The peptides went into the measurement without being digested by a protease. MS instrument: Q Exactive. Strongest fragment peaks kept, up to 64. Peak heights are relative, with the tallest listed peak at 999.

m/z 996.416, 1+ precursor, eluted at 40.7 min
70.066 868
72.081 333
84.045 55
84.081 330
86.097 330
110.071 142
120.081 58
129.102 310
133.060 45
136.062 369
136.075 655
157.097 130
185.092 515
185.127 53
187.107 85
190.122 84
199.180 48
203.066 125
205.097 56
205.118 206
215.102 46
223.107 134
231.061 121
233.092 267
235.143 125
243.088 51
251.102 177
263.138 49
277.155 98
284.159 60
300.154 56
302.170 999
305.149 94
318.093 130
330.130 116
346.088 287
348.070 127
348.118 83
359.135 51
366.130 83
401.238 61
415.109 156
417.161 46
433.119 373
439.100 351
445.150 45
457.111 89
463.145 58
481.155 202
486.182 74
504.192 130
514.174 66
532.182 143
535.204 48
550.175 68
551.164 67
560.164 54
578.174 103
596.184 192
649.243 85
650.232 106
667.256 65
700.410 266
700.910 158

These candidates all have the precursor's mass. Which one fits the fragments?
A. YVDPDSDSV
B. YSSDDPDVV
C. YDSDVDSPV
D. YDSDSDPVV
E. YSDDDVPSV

E.

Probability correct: 99%
Interpreted peaks: imm(P) 70.066, imm(V) 72.081, imm(Y) 136.075, y2-H2O 187.107, y2 205.118, a2 223.107, b2 251.102, y3-H2O 284.159, y3 302.170, internal SDD 318.093, internal DDV 330.130, internal DDD 346.088, b3 366.130, y4 401.238, internal SDDD 433.119, b4-H2O 463.145, b4 481.155, b5-H2O 578.174, b5 596.184